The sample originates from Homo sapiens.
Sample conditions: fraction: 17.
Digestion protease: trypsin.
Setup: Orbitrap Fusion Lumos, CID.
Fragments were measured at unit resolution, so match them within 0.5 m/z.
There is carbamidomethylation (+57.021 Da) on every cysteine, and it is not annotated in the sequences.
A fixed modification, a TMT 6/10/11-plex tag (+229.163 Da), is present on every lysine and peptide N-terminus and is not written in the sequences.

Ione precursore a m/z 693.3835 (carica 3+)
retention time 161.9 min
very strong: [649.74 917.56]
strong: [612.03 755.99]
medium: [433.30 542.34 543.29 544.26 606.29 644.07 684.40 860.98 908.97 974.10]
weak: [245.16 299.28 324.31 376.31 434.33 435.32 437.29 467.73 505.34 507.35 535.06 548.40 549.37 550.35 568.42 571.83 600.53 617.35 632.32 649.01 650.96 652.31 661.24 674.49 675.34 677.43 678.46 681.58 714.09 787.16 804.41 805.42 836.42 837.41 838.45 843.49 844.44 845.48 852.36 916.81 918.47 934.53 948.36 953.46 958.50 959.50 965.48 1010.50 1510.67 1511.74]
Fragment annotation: 245.16 is y2, 568.42 is y5, 617.35 is b9(2+), 674.49 is b10(2+), 755.99 is b11(2+), 804.41 is b12(2+), 805.42 is b5, 860.98 is b13(2+), 908.97 is b14-H2O(2+) or b14-NH3(2+), 917.56 is b14(2+), 934.53 is b6, 974.10 is b15(2+), 1510.67 is b11, 1511.74 is b11 iso1
Call: FLESVEGNQNYPLLLL 90%
Mods: only the fixed ones | Elemental formula: C94[13C]4H153N20[15N]O28 | Monoisotopic mass: 2077.1298 Da | Precursor mass error: -0.6 ppm | Matched intensity: 36% | Bond coverage: 9 of 15 | Taxon: Homo sapiens | Measured neutral mass: 2077.129 Da | Residues the ladder does not order: F1-V5, G7-Q9